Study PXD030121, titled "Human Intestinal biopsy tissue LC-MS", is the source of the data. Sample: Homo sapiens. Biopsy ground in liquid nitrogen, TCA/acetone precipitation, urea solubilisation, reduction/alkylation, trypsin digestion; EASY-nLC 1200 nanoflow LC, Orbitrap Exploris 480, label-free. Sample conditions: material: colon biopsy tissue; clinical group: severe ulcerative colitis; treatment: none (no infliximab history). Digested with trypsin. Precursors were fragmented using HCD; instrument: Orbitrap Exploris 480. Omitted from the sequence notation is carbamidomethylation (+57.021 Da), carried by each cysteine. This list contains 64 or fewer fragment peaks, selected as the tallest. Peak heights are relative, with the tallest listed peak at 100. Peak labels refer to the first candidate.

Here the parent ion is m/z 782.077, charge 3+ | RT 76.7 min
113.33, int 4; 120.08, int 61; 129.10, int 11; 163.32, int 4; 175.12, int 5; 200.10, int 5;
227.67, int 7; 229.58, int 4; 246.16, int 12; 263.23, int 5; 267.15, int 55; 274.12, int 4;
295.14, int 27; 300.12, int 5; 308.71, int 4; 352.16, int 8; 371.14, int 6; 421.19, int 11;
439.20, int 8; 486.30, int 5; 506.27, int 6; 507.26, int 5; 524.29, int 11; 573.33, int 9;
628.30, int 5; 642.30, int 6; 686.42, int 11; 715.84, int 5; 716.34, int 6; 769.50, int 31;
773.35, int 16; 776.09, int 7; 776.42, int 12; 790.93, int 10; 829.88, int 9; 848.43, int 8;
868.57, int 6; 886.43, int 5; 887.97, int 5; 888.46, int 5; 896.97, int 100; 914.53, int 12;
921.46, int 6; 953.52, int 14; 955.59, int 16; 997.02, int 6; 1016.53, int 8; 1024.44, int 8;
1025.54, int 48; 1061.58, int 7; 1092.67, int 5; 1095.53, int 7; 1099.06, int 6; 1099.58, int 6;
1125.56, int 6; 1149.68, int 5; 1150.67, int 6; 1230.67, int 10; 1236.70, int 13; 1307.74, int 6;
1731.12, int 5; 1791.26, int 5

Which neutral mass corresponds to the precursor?
2343.209 Da, where the mass equals 3 times (m/z − 1.00728).

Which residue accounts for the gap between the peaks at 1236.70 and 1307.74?
The difference is 71.04, which corresponds to alanine (A), residue mass 71.04.

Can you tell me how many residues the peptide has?
22 residues in total.

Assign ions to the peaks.
y1+ +R = 175.12 | y7+ = 769.50 | y8+ +V = 868.57 | y9+ +S = 955.59 | y10+ +H = 1092.67 | y11+ +G = 1149.68 | y12+ +S = 1236.70 | y13+ +A = 1307.74 | y15++ +SW = 790.93 | y16++ +D = 848.43 | y17++ +P = 896.97 | y18++ +L = 953.52 | y19++ +S = 997.02 | y20++ +G = 1025.54 | y21++ +F = 1099.06 | b2+ +FF = 295.14 | b3+ +G = 352.16 | b4+ +S = 439.20 | b17++ = 886.43 | y17-H2O++ = 887.97 | y17-NH3++ = 888.46 | y20-H2O++ = 1016.53 | b4-H2O+ = 421.19 | a2+ = 267.15 | internal-SW = 274.12 | immonium F = 120.08

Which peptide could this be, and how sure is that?
FFGSLPDSWASGHSVPVVTVVR (prob. 99%)